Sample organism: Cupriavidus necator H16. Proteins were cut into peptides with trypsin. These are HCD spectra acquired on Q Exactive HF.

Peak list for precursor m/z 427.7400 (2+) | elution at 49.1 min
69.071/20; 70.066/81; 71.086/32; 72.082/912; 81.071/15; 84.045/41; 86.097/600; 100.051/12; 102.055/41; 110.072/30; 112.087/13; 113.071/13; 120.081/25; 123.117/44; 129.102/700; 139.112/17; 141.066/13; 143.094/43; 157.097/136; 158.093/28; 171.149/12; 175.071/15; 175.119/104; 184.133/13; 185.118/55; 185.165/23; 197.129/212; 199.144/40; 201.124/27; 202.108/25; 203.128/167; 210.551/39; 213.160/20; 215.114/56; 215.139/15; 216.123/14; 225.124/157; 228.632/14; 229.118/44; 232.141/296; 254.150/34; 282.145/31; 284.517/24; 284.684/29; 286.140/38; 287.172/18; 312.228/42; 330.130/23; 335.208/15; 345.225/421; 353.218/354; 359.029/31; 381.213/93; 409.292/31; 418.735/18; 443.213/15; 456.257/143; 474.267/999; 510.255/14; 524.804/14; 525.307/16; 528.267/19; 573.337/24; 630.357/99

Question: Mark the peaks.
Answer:
175.119: y1 +R
232.141: y2 +G
345.225: y3 +L
474.267: y4 +E
573.337: y5 +V
287.172: y5++
630.357: y6 +G
225.124: b2 +(-17.03)-QL
282.145: b3 +G
381.213: b4 +V
510.255: b5 +E
158.093: y1-NH3
215.114: y2-NH3
456.257: y4-H2O
228.632: y4-H2O++
84.045: a1
197.129: a2
254.150: a3
353.218: a4
418.735: precursor-H2O++
129.102: int GV-CO
157.097: int GV
201.124: int VE-CO
229.118: int VE
286.140: int GVE
72.082: imm V
86.097: imm L/I
102.055: imm E
112.087: imm R-NH3

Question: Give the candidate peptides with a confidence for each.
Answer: (-17.03)-QLGVELGR
Probability: 0.99